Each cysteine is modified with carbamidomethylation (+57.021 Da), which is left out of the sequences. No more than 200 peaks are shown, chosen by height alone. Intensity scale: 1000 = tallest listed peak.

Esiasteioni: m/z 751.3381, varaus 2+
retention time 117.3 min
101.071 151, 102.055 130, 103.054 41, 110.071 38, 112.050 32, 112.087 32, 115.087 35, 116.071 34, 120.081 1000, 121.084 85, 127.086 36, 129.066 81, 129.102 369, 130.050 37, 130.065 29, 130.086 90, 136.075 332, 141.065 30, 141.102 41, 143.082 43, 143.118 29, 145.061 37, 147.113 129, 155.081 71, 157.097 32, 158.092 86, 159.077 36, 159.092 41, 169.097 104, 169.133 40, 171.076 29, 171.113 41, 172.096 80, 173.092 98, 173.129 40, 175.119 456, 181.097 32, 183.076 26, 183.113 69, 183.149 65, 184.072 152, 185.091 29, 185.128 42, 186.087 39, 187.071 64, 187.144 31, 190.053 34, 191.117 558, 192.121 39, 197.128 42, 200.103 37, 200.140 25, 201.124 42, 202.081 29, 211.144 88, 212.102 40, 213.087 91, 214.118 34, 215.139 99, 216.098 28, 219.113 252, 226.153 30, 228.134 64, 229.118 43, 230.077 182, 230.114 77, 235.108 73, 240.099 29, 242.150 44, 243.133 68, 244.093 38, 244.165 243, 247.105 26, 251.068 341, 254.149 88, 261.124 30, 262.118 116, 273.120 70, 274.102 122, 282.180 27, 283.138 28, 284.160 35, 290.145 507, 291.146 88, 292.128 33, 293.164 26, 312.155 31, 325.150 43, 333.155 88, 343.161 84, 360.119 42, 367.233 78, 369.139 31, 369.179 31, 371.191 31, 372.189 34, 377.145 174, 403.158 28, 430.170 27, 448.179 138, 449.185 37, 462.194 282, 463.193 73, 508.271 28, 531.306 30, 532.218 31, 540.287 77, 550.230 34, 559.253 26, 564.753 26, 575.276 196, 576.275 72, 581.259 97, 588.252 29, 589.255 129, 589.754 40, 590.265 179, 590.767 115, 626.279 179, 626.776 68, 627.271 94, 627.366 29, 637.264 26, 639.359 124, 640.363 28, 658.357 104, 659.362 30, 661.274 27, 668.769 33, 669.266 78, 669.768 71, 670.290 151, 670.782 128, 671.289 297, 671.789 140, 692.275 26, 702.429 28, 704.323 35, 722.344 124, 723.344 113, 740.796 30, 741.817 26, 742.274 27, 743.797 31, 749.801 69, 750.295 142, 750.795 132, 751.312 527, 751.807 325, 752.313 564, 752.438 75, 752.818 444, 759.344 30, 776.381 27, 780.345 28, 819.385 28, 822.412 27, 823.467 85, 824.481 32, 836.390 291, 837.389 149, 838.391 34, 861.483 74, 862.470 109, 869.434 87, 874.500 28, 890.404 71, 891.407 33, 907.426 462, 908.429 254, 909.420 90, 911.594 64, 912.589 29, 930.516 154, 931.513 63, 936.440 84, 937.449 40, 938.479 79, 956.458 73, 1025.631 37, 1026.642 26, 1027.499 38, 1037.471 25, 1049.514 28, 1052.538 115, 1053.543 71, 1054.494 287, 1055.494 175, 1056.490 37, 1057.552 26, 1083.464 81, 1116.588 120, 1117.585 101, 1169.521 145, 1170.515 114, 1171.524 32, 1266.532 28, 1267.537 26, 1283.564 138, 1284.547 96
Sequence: AFNDFANFIGDDR (99%)
Modified residues: none
Precursor error: -1.1 ppm
Share of listed intensity explained: 35%
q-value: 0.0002
Source protein: PPIase cyclophilin-type domain-containing protein (D9Q98_002281, A0A9D4TW85)
Stretches of unproven order: A1-F2, G10-D11
Peaks accounted for:
112.087 immonium R-NH3
120.081 immonium F
121.084 immonium F M+1
158.092 y1-NH3
175.119 y1
191.117 a2
192.121 a2 M+1
219.113 b2
273.120 y2-NH3
290.145 y2
291.146 y2 M+1
333.155 b3
377.145 internal FND
430.170 b4-H2O
448.179 b4
449.185 b4 M+1
462.194 y4
575.276 y5
576.275 y5 M+1
722.344 y6
723.344 y6 M+1
836.390 y7
837.389 y7 M+1
838.391 y7 M+2
890.404 y8-NH3
891.407 y8-NH3 M+1
907.426 y8
908.429 y8 M+1
1037.471 y9-NH3
1054.494 y9
1055.494 y9 M+1
1056.490 y9 M+2
1169.521 y10
1170.515 y10 M+1
1171.524 y10 M+2
1266.532 y11-NH3
1267.537 y11-NH3 M+1
1283.564 y11

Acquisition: The material is from Chlorella vulgaris. Sample conditions: material: whole cells; treatment: spark discharge; extract: pellet; time: directly processed. Protease used: trypsin. The spectra come from Q Exactive, and fragmentation was by HCD.